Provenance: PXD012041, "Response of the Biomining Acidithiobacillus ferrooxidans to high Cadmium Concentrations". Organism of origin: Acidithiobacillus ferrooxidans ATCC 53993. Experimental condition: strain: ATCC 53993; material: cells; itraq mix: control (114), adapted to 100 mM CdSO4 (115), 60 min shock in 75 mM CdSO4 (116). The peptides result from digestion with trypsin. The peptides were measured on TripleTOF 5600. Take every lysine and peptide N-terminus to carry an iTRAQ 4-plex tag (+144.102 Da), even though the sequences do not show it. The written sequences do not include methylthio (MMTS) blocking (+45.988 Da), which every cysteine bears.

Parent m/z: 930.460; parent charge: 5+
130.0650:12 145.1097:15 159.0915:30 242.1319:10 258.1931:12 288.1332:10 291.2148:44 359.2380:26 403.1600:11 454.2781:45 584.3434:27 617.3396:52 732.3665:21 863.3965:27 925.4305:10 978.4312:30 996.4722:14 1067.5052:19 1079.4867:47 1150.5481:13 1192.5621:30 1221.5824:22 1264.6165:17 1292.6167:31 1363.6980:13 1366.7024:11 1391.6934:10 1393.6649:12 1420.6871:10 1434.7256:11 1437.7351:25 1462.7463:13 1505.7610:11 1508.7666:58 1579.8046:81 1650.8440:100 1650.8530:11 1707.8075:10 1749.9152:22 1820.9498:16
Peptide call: ITPQPGVDREEAAAAVAAESSTGTWTTVWTDLLTDMDYYK 0.99
PTMs: only the fixed ones; Elemental formula: C200[13C]6H315N49[15N]2O69S; Theoretical neutral mass: 4647.2570 Da; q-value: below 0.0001; Observed mass: 4647.264 Da; Order not fixed by the main ion series: P3-Q4, P5-E11, A18-V28, W29-T30, D31-L32
Annotated peaks: intact tag at 145.1097; W immonium at 159.0915; b1 at 258.1931; internal TW at 288.1332; y1 at 291.2148; b2 at 359.2380; internal WTD at 403.1600; y2 at 454.2781; b4 at 584.3434; y3 at 617.3396; y4 at 732.3665; y5 at 863.3965; y6 at 978.4312; y15-17^2 at 996.4722; y7 at 1079.4867; y8 at 1192.5621; b11 at 1366.7024; y10 at 1420.6871; b12 at 1437.7351; b28-17^2 at 1462.7463; b13 at 1508.7666; b14 at 1579.8046; b15 at 1650.8530; y12 at 1707.8075; b16 at 1749.9152; b17 at 1820.9498